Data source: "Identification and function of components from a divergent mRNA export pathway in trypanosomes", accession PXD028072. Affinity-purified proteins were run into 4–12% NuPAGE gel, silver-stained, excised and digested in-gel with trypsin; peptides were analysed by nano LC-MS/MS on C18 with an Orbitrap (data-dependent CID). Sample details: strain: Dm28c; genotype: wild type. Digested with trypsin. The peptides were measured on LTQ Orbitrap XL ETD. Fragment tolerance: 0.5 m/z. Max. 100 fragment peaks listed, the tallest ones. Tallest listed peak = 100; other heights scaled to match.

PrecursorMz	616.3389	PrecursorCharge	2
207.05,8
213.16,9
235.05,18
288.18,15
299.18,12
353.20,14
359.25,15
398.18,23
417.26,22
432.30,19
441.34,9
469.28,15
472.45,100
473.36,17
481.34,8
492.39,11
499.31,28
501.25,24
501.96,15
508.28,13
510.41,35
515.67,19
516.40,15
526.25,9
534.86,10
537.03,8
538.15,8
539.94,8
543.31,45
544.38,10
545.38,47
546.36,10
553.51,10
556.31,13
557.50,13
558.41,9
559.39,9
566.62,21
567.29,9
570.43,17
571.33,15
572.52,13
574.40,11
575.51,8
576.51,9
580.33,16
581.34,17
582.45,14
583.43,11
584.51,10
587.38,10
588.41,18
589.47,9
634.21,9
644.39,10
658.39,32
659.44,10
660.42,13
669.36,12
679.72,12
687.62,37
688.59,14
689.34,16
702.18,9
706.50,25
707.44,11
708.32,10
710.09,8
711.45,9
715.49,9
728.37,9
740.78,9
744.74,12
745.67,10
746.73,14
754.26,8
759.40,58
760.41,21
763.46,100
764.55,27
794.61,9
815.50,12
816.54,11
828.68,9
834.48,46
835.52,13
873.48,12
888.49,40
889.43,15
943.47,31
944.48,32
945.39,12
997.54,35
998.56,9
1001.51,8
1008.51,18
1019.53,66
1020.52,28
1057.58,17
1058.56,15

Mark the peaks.
288.18 y2+ +IR
417.26 y3+ +E
545.38 y4+ +Q
658.39 y5+ +L
759.40 y6+ +T
888.49 y7+ +E
1019.53 y8+ +M
510.41 y8++
213.16 b2+ +VL
815.50 b7+
944.48 b8+ +E
1057.58 b9+ +I
1001.51 y8-H2O+
556.31 b5-H2O+
669.36 b6-H2O+
546.36 y4+ 13C
659.44 y5+ 13C
760.41 y6+ 13C
889.43 y7+ 13C
945.39 b8+ 13C
1020.52 y8+ 13C

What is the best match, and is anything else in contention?
VLMETLQEIR
Confidence: 0.99

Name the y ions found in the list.
y2, y3, y4, y5, y6, y7 and y8.

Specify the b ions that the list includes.
b2, b7, b8 and b9.

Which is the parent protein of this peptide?
Dynein heavy chain (TCDM_06634, V5AWC6), residues 1145 to 1154.

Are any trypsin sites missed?
It has none.